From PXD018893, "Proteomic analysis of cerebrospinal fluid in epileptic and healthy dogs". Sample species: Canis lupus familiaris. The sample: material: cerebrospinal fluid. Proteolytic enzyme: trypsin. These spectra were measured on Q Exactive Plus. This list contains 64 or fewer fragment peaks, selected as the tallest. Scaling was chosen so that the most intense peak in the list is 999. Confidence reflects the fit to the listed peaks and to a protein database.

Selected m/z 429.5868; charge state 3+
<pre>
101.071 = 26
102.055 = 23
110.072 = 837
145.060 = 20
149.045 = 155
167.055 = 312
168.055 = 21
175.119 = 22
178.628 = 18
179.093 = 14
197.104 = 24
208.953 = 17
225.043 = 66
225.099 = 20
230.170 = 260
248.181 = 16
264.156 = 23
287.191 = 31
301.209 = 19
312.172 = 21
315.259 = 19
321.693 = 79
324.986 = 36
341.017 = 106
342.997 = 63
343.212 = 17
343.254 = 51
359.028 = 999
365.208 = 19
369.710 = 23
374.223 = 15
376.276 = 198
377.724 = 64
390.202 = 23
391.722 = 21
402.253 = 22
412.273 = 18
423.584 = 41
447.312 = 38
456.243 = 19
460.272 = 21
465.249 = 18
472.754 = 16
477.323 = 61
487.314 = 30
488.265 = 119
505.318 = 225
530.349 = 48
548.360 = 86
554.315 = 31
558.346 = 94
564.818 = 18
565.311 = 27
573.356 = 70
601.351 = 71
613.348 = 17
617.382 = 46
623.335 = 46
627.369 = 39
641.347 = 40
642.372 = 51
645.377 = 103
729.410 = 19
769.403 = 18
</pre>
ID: (tmt)-LSQSHEK(tmt)
Certainty: 95%
Modifications: a TMT 6/10/11-plex tag on the N-terminus and a TMT 6/10/11-plex tag on K7 | Precursor mass error: -0.8 ppm | Cleavages seen: 5 of 6 | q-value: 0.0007 | Neutral mass: 1285.739 Da
Annotation: 110.072 is imm. H, 230.170 is tag ion, 505.318 is y2, 376.276 is y1, 645.377 is b4, 558.346 is b3, 321.693 is y3^2+, 343.254 is b1, 642.372 is y3, 530.349 is a3, 617.382 is a4, 423.584 is precursor-H2O^3+, 627.369 is b4-H2O, 101.071 is imm. Q, 102.055 is imm. E, 391.722 is b5^2+, 365.208 is y4^2+, 729.410 is y4, 456.243 is b6^2+, 315.259 is a1, 412.273 is b2-H2O, 472.754 is y6^2+